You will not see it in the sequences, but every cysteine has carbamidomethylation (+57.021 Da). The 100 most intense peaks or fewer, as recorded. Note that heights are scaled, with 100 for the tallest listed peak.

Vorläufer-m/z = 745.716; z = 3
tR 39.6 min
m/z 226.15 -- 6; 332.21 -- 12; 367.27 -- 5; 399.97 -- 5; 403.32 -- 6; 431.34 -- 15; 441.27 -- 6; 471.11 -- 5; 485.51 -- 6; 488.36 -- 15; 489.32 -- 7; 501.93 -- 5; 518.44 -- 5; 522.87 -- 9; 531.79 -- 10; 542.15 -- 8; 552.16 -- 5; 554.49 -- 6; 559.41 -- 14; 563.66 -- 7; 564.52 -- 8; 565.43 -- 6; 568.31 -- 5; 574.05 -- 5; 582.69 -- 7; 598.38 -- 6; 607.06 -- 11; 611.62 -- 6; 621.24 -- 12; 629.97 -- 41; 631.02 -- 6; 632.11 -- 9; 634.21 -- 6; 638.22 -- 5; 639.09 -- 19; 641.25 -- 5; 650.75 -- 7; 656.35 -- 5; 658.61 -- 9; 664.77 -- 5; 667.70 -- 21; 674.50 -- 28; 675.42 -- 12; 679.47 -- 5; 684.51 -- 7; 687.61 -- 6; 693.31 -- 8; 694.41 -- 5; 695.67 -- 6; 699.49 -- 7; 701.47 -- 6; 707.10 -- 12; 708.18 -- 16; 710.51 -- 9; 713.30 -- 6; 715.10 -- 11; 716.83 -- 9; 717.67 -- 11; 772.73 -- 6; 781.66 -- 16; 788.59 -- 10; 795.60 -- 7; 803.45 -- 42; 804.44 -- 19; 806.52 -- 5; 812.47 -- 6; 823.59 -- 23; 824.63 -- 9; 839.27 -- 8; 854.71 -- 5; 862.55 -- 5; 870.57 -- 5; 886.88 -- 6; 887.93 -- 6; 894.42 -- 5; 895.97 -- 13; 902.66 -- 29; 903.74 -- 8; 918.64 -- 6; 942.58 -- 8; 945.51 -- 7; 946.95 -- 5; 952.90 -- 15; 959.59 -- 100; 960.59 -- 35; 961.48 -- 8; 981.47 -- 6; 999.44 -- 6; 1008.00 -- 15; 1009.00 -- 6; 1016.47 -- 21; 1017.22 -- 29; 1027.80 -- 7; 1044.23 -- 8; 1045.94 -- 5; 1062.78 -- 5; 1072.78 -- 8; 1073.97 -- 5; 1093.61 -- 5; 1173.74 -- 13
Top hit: GREPGTPQPAATLGVEDQVQGK (prob. 0.99)
Calculated monoisotopic mass: 2234.1291 Da
Bond coverage: 12 of 21
Matched peaks:
332.21,y3
431.34,y4
522.87,b11-H2O++
531.79,b11++
559.41,y5
598.38,b6
629.97,b13-H2O++
639.09,b13++
658.61,y13++ or b14-H2O++
667.70,b14++
674.50,y6
675.42,y6 isotope
707.10,y14++
708.18,b15-H2O++
781.66,b16++
803.45,y7
804.44,y7 isotope
806.52,b8-NH3
823.59,b8
824.63,b8 isotope
942.58,y9-NH3
952.90,b19++
959.59,y9
960.59,y9 isotope
1016.47,b20++
1062.78,b11
1072.78,y10
1073.97,y10 isotope
1173.74,y11

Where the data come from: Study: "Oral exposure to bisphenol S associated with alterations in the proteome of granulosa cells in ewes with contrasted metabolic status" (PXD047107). In terms of species, the sample is from Ovis aries. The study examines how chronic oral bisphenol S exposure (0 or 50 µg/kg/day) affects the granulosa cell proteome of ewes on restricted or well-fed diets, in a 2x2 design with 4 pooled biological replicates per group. Recorded for this sample: strain: Ile-de-France; material: granulosa cells from preovulatory follicles; fraction: gel band 1. Protease for the digest: trypsin. The mass spectrometer was LTQ Orbitrap Velos. Low-resolution MS/MS; allow 0.5 m/z on fragment masses.